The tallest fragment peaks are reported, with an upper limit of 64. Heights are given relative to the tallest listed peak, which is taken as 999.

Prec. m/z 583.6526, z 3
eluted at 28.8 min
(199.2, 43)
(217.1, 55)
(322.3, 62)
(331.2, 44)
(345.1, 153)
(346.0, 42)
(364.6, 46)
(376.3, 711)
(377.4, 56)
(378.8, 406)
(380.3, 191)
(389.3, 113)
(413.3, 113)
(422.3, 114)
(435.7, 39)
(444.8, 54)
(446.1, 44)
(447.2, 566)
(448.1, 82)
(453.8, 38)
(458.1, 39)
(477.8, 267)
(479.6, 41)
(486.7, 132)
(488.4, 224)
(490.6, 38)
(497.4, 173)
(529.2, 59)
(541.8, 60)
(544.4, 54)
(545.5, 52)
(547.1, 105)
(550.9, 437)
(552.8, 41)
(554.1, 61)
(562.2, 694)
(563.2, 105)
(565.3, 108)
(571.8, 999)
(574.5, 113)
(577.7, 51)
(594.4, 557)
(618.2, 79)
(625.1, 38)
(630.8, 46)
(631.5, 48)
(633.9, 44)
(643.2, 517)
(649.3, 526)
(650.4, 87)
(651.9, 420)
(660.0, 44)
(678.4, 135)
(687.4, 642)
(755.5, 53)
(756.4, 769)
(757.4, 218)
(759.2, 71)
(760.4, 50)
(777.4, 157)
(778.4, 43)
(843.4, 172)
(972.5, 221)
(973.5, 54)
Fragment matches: 376.3 (y1 +K(+229.16)) | 447.2 (y2 +A) | 562.2 (y3 +D) | 649.3 (y4 +S) | 777.4 (y5 +Q) | 389.3 (y5++) | 453.8 (y6++ +E) | 497.4 (y7++ +S) | 643.2 (b4) | 322.3 (b4++) | 756.4 (b5 +I) | 378.8 (b5++) | 843.4 (b6 +S) | 422.3 (b6++) | 972.5 (b7 +E) | 486.7 (b7++) | 550.9 (b8++ +Q) | 594.4 (b9++ +S) | 651.9 (b10++ +D) | 687.4 (b11++ +A) | 488.4 (y7-H2O++) | 413.3 (b6-H2O++) | 678.4 (b11-H2O++) | 477.8 (b7-H2O++ or y11-H2O+++) | 377.4 (y1 isotope) | 448.1 (y2 isotope) | 563.2 (y3 isotope) | 650.4 (y4 isotope) | 757.4 (b5 isotope) | 778.4 (y5 isotope) | 973.5 (b7 isotope)
Proposed sequence: (+229.16)-ADGK(+42.01)ISEQSDAK(+229.16) [0.99]
Mods: a TMT 6/10/11-plex tag on the N-terminus, acetylation on K4 and a TMT 6/10/11-plex tag on K12
Elemental formula: C68[13C]8H127N17[15N]2O27
Error: +0.1 ppm
Matched intensity: 75%
Bond coverage: 8 of 11
From protein: ATP synthase F(1) complex subunit alpha, mitochondrial (ATP5F1A, P25705)
Protein positions: 528-539
Organism: Homo sapiens
Neutral mass: 1747.936 Da

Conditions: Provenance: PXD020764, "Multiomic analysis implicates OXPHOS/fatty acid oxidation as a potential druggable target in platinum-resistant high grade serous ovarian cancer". Biological source: Homo sapiens. Experimental condition: material: cells; health: high grade serous ovarian cancer; extract: acetyl-lysine peptide enrichment (acetylome); multiplexed conditions: cell line pairs (platinum-sensitive and resistant), carboplatin 8 h, 24 h or vehicle, plus bridge channel. Digest: trypsin. These are CID spectra acquired on Orbitrap Fusion. MS2 resolution: low (0.5 m/z tolerance).